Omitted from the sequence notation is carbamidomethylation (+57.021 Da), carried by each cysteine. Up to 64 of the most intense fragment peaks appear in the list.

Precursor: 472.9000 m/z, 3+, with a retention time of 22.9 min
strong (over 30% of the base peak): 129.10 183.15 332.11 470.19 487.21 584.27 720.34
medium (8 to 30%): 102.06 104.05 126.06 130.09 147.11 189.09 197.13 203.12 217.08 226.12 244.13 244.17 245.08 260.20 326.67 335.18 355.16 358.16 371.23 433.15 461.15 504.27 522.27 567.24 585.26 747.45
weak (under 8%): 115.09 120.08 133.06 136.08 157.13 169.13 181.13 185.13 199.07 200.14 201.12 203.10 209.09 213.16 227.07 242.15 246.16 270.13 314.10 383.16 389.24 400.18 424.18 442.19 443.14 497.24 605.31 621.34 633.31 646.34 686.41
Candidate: DKENPISEDELK, high
Modifications: none
Formula: C59H97N15O25
Calculated mass: 1415.6780 Da
Error: +0.1 ppm
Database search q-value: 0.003
Precursor neutral mass: 1415.678 Da
Assignments:
mz,ion
147.11,y1
260.20,y2
389.24,y3
504.27,y4
633.31,y5
720.34,y6
244.13,b2
487.21,b4
584.27,b5
129.10,y1-H2O
130.09,y1-NH3
371.23,y3-H2O
226.12,b2-H2O
355.16,b3-H2O
470.19,b4-NH3
567.24,b5-NH3
189.09,int. SE-CO
199.07,int. SE-H2O
201.12,int. IS
217.08,int. SE
227.07,int. ED-H2O
245.08,int. ED
314.10,int. SED-H2O
332.11,int. SED
358.16,int. DEL
461.15,int. SEDE
102.06,immonium E

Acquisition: The enzyme used for digestion was trypsin. Setup: Q Exactive HF, HCD.